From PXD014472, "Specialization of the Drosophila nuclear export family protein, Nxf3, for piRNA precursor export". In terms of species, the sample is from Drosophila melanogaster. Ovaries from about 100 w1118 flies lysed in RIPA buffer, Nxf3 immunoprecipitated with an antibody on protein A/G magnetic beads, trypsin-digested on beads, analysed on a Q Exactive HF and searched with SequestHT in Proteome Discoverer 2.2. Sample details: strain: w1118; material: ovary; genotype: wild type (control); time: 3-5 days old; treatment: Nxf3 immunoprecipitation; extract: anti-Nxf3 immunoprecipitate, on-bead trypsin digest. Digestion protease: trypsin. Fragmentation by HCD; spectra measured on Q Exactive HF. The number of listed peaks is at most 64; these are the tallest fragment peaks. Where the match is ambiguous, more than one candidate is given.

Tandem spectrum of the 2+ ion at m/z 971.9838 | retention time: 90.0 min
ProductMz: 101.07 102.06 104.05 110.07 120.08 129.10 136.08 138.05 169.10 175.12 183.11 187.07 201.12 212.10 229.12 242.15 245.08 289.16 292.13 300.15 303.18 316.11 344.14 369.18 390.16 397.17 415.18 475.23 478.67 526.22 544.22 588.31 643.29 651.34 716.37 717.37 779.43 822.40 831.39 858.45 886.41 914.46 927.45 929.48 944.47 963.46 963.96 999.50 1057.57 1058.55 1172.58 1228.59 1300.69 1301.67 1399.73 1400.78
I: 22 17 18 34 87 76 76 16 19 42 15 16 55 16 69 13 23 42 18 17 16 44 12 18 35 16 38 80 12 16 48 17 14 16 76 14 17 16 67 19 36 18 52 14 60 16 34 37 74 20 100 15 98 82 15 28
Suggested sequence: N(+0.98)LADEVKDLLDQIGEGGR
Posterior probability: 0.90
Also possible: none
PTMs: deamidation on N1
Molecular formula: C81H135N23O32
Share of listed intensity explained: 65%
Cleavages seen: 15 of 17
Precursor neutral mass: 1941.953 Da
Residues the ladder does not order: G14-E15
Peak assignments:
101.07	imm(Q)
102.06	imm(E)
175.12	y1
187.07	int. AD
201.12	a2
229.12	b2
242.15	int. QI
245.08	int. DE
289.16	y3
300.15	b3
316.11	int. ADE
344.14	int. DEV
397.17	b4-H2O
415.18	b4
475.23	y5
526.22	b5-H2O
544.22	b5
588.31	y6
643.29	b6
716.37	y7
831.39	y8
886.41	b8
914.46	y17^2
927.45	y9-NH3
944.47	y9
963.46	parent-NH3^2
963.96	parent-NH3^2 isotope
999.50	b9
1057.57	y10
1172.58	y11
1300.69	y12
1399.73	y13